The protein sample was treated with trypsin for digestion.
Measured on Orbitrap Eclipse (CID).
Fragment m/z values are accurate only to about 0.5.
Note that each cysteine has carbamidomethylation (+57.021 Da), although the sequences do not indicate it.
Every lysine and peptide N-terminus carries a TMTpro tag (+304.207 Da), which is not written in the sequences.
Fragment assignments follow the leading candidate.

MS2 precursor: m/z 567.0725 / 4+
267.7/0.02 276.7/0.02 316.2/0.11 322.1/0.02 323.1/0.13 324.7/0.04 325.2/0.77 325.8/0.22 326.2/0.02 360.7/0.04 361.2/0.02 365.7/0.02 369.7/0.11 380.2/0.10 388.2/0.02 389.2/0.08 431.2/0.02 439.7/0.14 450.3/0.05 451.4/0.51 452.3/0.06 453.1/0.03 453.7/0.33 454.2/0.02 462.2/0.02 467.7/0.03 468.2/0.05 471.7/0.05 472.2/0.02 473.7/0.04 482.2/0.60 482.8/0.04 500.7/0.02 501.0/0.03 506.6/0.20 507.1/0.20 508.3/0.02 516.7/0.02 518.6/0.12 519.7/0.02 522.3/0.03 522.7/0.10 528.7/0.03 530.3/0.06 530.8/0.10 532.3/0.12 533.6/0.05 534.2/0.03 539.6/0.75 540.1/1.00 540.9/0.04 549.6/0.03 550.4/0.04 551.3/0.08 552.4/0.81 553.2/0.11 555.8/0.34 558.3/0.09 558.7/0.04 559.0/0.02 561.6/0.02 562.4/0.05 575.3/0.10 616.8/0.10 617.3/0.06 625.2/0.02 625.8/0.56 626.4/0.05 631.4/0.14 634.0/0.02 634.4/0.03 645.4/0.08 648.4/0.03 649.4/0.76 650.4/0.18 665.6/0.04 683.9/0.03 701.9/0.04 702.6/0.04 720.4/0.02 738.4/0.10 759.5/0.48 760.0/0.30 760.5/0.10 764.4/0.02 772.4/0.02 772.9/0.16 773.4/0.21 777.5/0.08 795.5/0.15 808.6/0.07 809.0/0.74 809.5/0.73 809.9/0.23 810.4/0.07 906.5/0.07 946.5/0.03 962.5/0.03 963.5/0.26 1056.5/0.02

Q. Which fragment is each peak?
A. b3++ 316.2 | y3++ 325.2 | y1+ 451.4 | y1+ isotope 452.3 | b2+ 532.3 | y2+ 552.4 | y2+ isotope 553.2 | y9++ 625.8 | b3+ 631.4 | y3+ 649.4 | y3+ isotope 650.4 | b11++ 701.9 | b12++ 759.5 | b13++ 809.0

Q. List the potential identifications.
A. ARVEAALDSGQDVPTK (0.99)

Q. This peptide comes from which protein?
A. DNA-directed RNA polymerase subunit beta (rpoB, A0A291QE99), residues 56 to 71.